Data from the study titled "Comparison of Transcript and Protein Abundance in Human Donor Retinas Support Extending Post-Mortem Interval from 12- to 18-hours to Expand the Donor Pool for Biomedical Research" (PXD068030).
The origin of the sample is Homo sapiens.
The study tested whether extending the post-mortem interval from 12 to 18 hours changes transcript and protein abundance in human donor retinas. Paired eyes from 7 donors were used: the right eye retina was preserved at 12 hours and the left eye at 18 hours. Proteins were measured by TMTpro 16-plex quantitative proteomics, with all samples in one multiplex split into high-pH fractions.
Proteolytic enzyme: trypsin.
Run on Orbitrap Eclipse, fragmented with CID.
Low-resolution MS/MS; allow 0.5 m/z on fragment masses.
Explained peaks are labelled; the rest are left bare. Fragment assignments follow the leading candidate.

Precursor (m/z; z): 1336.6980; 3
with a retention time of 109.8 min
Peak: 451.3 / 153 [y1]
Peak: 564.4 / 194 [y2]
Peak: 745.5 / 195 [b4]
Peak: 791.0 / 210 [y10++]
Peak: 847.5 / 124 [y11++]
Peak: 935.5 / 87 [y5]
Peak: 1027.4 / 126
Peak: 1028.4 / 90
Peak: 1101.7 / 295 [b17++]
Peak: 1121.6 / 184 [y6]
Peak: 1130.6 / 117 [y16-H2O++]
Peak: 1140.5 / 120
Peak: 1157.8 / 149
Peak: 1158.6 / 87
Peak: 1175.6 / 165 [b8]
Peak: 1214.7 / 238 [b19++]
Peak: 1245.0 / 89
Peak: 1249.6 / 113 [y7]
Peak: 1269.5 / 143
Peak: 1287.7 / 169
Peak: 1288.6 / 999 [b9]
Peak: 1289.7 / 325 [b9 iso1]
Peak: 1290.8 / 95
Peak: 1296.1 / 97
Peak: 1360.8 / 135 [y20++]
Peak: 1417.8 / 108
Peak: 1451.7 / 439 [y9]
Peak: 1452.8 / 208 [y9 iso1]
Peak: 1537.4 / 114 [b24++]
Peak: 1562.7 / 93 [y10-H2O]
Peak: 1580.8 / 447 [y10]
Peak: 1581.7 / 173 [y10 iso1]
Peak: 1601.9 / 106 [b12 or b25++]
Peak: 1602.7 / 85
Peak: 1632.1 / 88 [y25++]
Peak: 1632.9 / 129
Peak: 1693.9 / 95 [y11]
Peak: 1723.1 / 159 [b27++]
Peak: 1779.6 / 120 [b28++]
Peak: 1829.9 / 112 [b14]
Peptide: (tmtpro)-LTIIGEEDLPSEEVDQELIEDSQWEEILK(tmtpro)
Match confidence: 0.90
Chemical formula: C165[13C]14H285N35[15N]4O63 | Mass error: +1.9 ppm | Matched intensity: 79% | Backbone bonds with an ion: 13 of 28 | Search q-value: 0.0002 | From protein: 3'(2'),5'-bisphosphate nucleotidase 1 (BPNT1, O95861) | Location: 69-97 | Neutral mass: 4007.072 Da | Stretches of unproven order: L1-I4, G5-D8, P10-V14, D15-E17, D21-S22, E25-I27